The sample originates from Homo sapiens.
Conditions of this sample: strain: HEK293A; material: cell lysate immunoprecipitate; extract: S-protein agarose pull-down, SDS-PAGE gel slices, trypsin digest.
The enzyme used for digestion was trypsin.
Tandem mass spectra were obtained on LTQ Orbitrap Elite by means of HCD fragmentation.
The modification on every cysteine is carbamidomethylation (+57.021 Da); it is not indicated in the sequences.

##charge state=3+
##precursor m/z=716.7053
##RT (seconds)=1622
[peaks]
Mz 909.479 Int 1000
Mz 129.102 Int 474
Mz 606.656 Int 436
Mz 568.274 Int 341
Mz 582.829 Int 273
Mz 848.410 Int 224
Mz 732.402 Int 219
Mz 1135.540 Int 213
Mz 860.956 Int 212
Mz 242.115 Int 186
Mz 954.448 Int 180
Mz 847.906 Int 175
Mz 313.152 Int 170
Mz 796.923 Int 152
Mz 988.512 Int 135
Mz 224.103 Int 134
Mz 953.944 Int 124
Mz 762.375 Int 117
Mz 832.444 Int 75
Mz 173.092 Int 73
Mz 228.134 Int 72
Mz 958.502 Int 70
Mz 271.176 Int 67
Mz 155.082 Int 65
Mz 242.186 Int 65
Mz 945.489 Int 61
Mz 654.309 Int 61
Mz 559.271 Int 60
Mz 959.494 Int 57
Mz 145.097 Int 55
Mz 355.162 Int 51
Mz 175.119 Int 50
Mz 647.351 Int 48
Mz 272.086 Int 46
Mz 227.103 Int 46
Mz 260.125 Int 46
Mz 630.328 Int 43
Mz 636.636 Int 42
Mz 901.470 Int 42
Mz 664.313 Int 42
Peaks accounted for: 145.10 a2; 155.08 b2-H2O; 173.09 b2; 175.12 y1; 227.10 int EP; 242.12 b3-H2O; 260.13 b3; 313.15 b4-H2O; 355.16 int PGAE; 582.83 y11^2; 647.35 y12^2; 732.40 y14^2; 796.92 y15^2; 832.44 y16^2; 860.96 y17^2; 909.48 y18^2; 988.51 y20^2
Candidate: ATSAPGAEGLEPPAAREPALSR (confidence 90%)
Chemical formula: C91H150N28O32
Error: -1.4 ppm
Explained intensity: 48%
Backbone bonds with an ion: 10 of 21
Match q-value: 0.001
Source protein: Cyclic GMP-AMP synthase (CGAS, Q8N884)
Position in protein: 96-117
Residues whose order the peaks leave open: A1-T2, G9-L10, P12-S21